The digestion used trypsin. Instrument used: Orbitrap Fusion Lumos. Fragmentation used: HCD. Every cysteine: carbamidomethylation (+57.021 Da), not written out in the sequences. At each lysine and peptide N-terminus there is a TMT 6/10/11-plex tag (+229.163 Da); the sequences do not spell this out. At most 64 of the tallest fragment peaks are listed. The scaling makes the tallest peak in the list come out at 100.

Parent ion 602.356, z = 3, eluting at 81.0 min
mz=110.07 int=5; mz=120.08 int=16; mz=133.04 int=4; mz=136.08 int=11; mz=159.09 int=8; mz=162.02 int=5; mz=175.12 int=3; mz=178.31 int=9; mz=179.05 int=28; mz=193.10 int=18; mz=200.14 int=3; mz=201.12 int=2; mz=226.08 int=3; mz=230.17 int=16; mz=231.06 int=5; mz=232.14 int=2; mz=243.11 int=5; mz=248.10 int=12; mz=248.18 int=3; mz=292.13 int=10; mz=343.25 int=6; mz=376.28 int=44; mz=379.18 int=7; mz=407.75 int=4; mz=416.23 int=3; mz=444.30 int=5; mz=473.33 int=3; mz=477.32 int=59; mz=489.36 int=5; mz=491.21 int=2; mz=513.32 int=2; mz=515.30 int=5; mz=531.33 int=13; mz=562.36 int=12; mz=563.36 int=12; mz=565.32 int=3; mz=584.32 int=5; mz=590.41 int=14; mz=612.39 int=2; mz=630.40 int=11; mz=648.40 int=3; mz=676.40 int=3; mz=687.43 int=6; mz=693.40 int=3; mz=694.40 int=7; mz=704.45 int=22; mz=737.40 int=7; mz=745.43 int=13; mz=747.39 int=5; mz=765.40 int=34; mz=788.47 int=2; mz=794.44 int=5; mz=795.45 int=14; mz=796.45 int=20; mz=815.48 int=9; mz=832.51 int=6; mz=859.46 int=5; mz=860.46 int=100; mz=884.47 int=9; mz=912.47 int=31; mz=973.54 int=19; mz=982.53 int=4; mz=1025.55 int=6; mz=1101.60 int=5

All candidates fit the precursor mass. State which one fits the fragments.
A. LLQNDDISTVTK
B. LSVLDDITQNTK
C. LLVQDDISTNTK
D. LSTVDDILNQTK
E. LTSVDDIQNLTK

Answer: E

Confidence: 0.99
Peak assignments: whole tag = 230.17, internal DD = 231.06, internal QN = 243.11, b1 = 343.25, y1 = 376.28, y5-H2O 2+ = 407.75, b2 = 444.30, y2 = 477.32, b3-H2O = 513.32, b3 = 531.33, y3 = 590.41, b4-H2O = 612.39, b4 = 630.40, y4-NH3 = 687.43, y4 = 704.45, b5 = 745.43, y5-NH3 = 815.48, y5 = 832.51, b6 = 860.46, b7 = 973.54, b8 = 1101.60